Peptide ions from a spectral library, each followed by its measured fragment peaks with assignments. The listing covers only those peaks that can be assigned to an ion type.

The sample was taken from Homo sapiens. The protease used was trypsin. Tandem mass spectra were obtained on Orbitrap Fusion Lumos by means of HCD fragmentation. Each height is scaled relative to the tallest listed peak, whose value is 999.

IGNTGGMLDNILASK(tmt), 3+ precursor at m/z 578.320
157.133 / 46 int LA-CO | 185.129 / 27 int LA | 230.077 / 37 int DN | 230.170 / 143 tag ion | 343.161 / 43 int LDN
376.276 / 265 y1 | 386.203 / 27 b4 | 463.308 / 674 y2 | 474.200 / 29 int MLDN | 516.334 / 60 y3-H2O
534.345 / 999 y3 | 613.277 / 36 b7-H2O | 614.261 / 117 b7-NH3 | 629.416 / 35 y4-H2O | 631.285 / 40 b7
647.428 / 490 y4 | 726.361 / 31 b8-H2O | 727.346 / 62 b8-NH3 | 744.370 / 35 b8 | 841.390 / 28 b9-H2O
842.365 / 29 b9-NH3 | 859.395 / 102 b9 | 955.427 / 59 b10-H2O | 956.414 / 128 b10-NH3 | 973.439 / 183 b10
1069.495 / 44 b11-NH3 | 1086.520 / 80 b11
ID confidence: high, 99%

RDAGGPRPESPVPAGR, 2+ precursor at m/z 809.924
175.119 / 59 y1 | 272.135 / 114 b2 | 383.206 / 39 y4-NH3 | 400.232 / 35 y4 | 457.217 / 28 b5
596.341 / 29 y6 | 610.306 / 37 b12++ | 674.360 / 340 y14++ | 683.386 / 118 y7 | 722.865 / 171 b15++
731.874 / 946 y15++ | 800.918 / 526 prec-H2O++ | 801.411 / 999 prec-NH3++ | 909.477 / 92 y9 | 936.461 / 60 b9
1202.597 / 51 b12-NH3 | 1347.719 / 36 y14
ID confidence: high, 99%

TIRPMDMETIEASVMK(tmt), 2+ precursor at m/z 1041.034
187.144 / 221 a2 | 215.141 / 88 b2 | 230.169 / 642 tag ion | 343.247 / 103 a3 | 344.129 / 143 int PMD
371.241 / 333 b3 | 376.275 / 512 y1 | 507.316 / 388 y2 | 606.386 / 150 y3 | 693.416 / 289 y4
714.359 / 999 b6 | 764.453 / 293 y5 | 893.494 / 256 y6 | 925.463 / 247 y14-NH3++ | 974.441 / 126 b8
1006.578 / 156 y7 | 1032.034 / 262 prec-H2O++ | 1107.621 / 182 y8 | 1317.612 / 111 b11 | 1367.706 / 267 y10
1710.831 / 100 y13
ID confidence: high, 99%